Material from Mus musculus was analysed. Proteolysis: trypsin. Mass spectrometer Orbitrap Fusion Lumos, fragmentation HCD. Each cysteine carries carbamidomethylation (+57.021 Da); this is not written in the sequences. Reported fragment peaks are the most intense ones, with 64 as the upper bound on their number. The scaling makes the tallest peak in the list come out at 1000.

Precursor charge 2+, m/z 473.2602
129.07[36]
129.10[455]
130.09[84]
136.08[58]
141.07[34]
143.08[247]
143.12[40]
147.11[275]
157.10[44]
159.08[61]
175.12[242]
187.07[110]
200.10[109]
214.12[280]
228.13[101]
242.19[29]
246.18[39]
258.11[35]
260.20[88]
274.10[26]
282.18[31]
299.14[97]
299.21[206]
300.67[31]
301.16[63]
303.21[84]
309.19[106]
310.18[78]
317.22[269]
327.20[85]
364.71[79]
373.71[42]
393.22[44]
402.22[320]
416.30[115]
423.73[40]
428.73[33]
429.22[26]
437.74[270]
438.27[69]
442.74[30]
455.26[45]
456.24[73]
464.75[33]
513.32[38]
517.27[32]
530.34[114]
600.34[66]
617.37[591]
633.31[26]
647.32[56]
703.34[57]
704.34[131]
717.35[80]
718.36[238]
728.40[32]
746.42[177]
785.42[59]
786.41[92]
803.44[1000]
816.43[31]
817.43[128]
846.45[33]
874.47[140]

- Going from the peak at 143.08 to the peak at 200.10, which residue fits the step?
  A difference of 57.02 is observed; it matches glycine (G), residue mass 57.02.

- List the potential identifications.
  AAGESNLKR
Certainty: almost certain
Alternatives: none found

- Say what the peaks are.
  129.07 [AG internal], 143.08 [b2], 159.08 [GE-CO internal], 175.12 [y1], 187.07 [GE internal], 200.10 [b3], 228.13 [NL internal], 242.19 [LK internal], 258.11 [AGE internal], 274.10 [GES internal], 303.21 [y2], 309.19 [y5++], 364.71 [y6-H2O++], 373.71 [y6++], 393.22 [y7-H2O++], 402.22 [y7++], 416.30 [y3], 428.73 [y8-H2O++], 429.22 [y8-NH3++], 437.74 [y8++], 513.32 [y4-NH3], 530.34 [y4], 600.34 [y5-NH3], 617.37 [y5], 728.40 [y6-H2O], 746.42 [y6], 785.42 [y7-H2O], 786.41 [y7-NH3], 803.44 [y7], 874.47 [y8]

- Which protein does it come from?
  Aldehyde dehydrogenase X, mitochondrial (Aldh1b1, Q9CZS1), residues 275 to 283.